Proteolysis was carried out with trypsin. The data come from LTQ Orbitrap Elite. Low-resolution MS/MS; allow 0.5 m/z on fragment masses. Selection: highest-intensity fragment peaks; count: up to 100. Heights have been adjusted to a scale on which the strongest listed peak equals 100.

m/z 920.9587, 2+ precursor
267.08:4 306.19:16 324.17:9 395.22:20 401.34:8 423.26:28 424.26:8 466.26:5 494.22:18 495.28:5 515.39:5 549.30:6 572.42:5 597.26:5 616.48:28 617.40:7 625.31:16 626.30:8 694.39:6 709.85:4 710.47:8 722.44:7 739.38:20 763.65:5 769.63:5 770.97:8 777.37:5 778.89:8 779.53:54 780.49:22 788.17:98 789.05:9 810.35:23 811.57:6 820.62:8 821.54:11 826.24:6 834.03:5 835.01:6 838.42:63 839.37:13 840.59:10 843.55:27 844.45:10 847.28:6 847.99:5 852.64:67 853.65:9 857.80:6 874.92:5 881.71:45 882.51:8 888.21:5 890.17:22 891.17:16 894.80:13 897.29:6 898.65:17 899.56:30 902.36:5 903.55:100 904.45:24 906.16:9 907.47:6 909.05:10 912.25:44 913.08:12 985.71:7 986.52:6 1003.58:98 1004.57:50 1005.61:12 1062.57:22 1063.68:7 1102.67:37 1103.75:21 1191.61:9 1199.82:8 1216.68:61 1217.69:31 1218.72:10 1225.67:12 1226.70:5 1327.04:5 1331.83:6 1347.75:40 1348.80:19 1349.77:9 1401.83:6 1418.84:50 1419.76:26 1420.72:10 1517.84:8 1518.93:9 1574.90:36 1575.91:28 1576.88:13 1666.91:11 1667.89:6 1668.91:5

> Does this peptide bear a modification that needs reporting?
No, none.

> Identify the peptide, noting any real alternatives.
HEGVAMNVSHYTNILR
How sure: 99%
Next best: none found

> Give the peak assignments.
788.17 is y14(2+), 1003.58 is y8, 852.64 is y15(2+), 838.42 is b8, 1216.68 is y10, 779.53 is y6, 1418.84 is y12, 1004.57 is y8 M+1, 912.25 is precursor-H2O(2+), 1347.75 is y11, 1102.67 is y9, 1574.90 is y14, 1217.69 is y10 M+1, 899.56 is y7-NH3, 1575.91 is y14 M+1, 616.48 is y5, 423.26 is b4, 843.55 is y15-H2O(2+), 1419.76 is y12 M+1, 780.49 is y6 M+1, 1062.57 is b10, 1103.75 is y9 M+1, 395.22 is a4, 739.38 is b7, 1348.80 is y11 M+1, 494.22 is b5, 898.65 is y7-H2O, 306.19 is b3-H2O, 625.31 is b6, 839.37 is b8 M+1, 1225.67 is b11, 1666.91 is b15, 324.17 is b3, 1518.93 is y13 M+1, 1517.84 is y13, 424.26 is b4 M+1, 626.30 is b6 M+1, 401.34 is y3, 722.44 is b7-NH3, 1063.68 is b10 M+1, 985.71 is y8-H2O, 617.40 is y5 M+1, 1667.89 is b15 M+1, 1401.83 is y12-NH3, 907.47 is b9-H2O, 466.26 is a5, 597.26 is a6, 495.28 is b5 M+1, 1226.70 is b11 M+1, 515.39 is y4, 709.85 is y12(2+), 267.08 is b2